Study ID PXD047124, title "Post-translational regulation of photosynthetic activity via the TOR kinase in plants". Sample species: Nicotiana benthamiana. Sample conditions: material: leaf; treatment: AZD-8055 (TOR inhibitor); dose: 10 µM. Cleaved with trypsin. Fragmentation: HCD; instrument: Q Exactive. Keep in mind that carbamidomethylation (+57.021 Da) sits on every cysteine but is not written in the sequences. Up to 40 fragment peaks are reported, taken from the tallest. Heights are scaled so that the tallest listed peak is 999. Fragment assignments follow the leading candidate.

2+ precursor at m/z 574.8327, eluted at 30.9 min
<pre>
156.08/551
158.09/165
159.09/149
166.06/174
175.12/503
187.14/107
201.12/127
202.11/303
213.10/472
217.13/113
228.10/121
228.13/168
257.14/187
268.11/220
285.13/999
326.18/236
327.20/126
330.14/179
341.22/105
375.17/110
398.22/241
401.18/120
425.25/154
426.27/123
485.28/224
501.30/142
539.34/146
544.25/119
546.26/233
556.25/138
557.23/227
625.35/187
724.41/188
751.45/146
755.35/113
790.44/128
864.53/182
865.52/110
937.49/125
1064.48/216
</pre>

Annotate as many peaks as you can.
285.13 (b(2)); 156.08 (y(1)); 213.10 (y(2)); 398.22 (b(3)); 326.18 (y(3)); 724.41 (b(6)); 257.14 (a(2)); 625.35 (b(5)); 864.53 (y(8)); 228.13 (int. IN); 425.25 (y(4)); 751.45 (y(7)); 501.30 (y(9)²⁺); 327.20 (int. NIV); 426.27 (int. NIVV); 341.22 (int. INI)

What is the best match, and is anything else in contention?
FHINIVVIGH [almost certain]

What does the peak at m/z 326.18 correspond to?
m/z: 326.18 | Ion: y(3) | Description: the last 3 residues (IGH), charge 1+

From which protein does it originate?
Elongation factor 1-alpha (P43643, Nicotiana tabacum), residues 6 to 15; number of other genes with the same peptide: 3.

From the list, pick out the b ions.
b2, b3, b5 and b6.

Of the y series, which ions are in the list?
y1, y2, y3, y4, y7, y8 and y9.